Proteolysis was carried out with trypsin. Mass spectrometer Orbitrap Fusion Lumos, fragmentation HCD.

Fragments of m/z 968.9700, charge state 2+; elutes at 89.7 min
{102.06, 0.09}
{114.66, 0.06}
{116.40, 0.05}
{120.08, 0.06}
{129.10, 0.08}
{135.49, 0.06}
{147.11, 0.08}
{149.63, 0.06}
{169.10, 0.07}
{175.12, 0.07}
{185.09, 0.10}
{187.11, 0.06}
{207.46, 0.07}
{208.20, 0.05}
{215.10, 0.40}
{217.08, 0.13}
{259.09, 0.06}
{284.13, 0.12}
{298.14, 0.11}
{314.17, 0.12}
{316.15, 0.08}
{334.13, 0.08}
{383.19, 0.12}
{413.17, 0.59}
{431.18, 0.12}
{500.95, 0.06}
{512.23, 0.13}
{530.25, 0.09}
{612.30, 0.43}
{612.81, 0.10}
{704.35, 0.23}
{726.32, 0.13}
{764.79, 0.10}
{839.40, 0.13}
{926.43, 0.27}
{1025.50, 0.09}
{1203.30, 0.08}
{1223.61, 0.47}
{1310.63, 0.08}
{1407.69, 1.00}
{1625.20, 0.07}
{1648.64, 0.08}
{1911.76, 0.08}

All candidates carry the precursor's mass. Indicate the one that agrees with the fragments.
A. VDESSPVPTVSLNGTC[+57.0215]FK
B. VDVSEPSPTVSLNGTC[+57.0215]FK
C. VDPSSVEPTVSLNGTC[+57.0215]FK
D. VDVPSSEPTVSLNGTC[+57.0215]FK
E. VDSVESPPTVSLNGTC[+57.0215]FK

Choice B, VDVSEPSPTVSLNGTC[+57.0215]FK.

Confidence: 99%
What each peak is: 102.06 -> E immonium; 120.08 -> F immonium; 129.10 -> y1-H2O; 147.11 -> y1; 185.09 -> int PS; 187.11 -> a2; 215.10 -> b2; 217.08 -> int SE; 314.17 -> b3; 383.19 -> b4-H2O; 431.18 -> int DVSE; 512.23 -> b5-H2O; 530.25 -> b5; 612.30 -> y11^2; 704.35 -> y13^2; 726.32 -> y6; 839.40 -> y7; 926.43 -> y8; 1025.50 -> y9; 1223.61 -> y11; 1310.63 -> y12; 1407.69 -> y13